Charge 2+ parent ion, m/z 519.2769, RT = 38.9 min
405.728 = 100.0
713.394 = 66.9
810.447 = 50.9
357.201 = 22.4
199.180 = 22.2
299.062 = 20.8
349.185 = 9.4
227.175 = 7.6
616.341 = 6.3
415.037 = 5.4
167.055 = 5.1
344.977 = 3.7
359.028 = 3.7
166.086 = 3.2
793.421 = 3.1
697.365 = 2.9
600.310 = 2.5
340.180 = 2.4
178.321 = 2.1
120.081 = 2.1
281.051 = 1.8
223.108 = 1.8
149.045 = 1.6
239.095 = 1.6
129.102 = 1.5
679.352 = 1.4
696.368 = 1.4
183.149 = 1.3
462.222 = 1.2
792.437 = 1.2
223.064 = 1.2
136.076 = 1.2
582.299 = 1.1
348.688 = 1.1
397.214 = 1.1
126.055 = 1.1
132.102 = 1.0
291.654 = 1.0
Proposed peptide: unidentified
Measured neutral mass: 1036.539 Da

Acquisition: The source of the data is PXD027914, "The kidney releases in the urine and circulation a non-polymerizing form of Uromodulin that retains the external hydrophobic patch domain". The sample material stems from Homo sapiens. The sample: method: Orbitrap Fusion Lumos, chymotrypsin digest, EThcD. Digestion enzyme: chymotrypsin. Fragmentation mode: HCD.